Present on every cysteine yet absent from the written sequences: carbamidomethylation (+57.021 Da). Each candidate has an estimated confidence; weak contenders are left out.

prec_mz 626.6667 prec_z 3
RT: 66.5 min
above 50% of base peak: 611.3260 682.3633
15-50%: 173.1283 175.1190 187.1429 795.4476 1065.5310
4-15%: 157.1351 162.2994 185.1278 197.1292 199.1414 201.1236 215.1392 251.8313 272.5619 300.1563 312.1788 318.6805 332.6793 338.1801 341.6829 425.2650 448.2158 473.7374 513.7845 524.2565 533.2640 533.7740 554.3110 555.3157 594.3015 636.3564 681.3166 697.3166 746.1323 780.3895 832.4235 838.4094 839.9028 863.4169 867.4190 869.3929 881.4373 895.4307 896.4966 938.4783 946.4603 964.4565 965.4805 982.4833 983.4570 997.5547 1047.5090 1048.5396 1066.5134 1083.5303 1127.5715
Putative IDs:
  ITVDHDVTTTIAGEIHR, high
Mods: none | Elemental formula: C80H132N24O28 | Cleavages seen: 11 of 16 | Protein: Vitellogenin (RvY_01073-1, A0A1D1UL42) | Protein positions: 1008-1024 | Precursor neutral mass: 1876.978 Da | Residues the ladder does not order: I1-T2, V3-D6, G13-E14
Peak identities:
| m/z | ion |
|---|---|
| 682.36 | y6 |
| 611.33 | y5 |
| 1065.53 | b10-H2O |
| 173.13 | int TV-CO |
| 795.45 | y7 |
| 187.14 | a2 |
| 175.12 | y1 |
| 681.32 | b6 |
| 780.39 | b7 |
| 881.44 | b8 |
| 215.14 | b2 |
| 425.27 | y3 |
| 1083.53 | b10 |
| 201.12 | int TV |
| 533.26 | b10-H2O++ |
| 896.50 | y8 |
| 341.68 | y6++ |
| 185.13 | int IA |
| 157.14 | int IA-CO |
| 312.18 | y2 |
| 982.48 | b9 |
| 832.42 | y15++ |
| 332.68 | y6-H2O++ |
| 594.30 | y5-NH3 |
| 197.13 | b2-H2O |
| 300.16 | int GEI |

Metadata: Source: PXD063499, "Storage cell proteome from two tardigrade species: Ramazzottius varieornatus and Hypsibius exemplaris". Species in the dataset: Ramazzottius varieornatus and Hypsibius exemplaris. Experimental condition: material: storage cells; treatment: starved 48 h. The protease here was trypsin. Spectra were acquired by HCD fragmentation; the instrument was Orbitrap Exploris 480.